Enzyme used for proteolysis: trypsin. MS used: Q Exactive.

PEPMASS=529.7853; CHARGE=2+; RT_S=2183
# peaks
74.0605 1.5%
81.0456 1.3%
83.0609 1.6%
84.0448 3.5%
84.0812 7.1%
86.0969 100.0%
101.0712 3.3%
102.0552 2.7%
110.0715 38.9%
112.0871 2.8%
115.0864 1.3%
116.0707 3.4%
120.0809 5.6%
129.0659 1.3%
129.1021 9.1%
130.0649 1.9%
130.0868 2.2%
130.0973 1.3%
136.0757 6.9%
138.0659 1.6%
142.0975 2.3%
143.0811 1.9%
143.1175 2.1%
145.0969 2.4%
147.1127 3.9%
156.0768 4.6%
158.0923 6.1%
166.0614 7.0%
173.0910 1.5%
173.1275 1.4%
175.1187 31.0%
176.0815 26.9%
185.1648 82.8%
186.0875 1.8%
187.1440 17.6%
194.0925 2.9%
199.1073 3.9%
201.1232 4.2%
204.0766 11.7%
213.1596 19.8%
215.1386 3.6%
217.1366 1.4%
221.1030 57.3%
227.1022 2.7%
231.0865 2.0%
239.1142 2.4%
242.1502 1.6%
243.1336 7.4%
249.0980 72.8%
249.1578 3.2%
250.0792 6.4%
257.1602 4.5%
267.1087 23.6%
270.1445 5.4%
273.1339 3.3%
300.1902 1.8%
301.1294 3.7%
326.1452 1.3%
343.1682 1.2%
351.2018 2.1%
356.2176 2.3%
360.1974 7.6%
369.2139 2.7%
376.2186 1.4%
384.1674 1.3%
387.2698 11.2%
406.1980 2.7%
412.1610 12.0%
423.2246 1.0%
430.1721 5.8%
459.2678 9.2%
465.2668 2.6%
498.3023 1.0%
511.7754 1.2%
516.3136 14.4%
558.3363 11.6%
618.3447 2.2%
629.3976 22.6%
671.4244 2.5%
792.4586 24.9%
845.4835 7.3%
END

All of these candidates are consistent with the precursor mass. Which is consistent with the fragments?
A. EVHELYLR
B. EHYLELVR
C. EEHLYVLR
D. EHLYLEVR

B, peptide EHYLELVR. A count of matched b and y ions gives 2 for A, 8 for B, 3 for C and 5 for D.

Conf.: secure
Fragment annotation: y(1) +R at 175.1187 | y(3) +LV at 387.2698 | y(4) +E at 516.3136 | y(5) +L at 629.3976 | y(6) +Y at 792.4586 | y(7)²⁺ +H at 465.2668 | b(2) +EH at 267.1087 | b(3) +Y at 430.1721 | y(1)-NH3 at 158.0923 | y(2)-NH3 at 257.1602 | y(4)-H2O at 498.3023 | b(2)-H2O at 249.0980 | b(3)-H2O at 412.1610 | a(1) at 102.0552 | a(2) at 239.1142 | int(LV-CO) at 185.1648 | int(LV) at 213.1596 | int(LE-CO) at 215.1386 | int(LE) at 243.1336 | int(HY-CO) at 273.1339 | int(HY) at 301.1294 | int(LEL) at 356.2176 | int(YLE) at 406.1980 | immonium E-H2O at 84.0448 | immonium L/I at 86.0969 | immonium H at 110.0715 | immonium R-NH3 at 112.0871 | immonium Y at 136.0757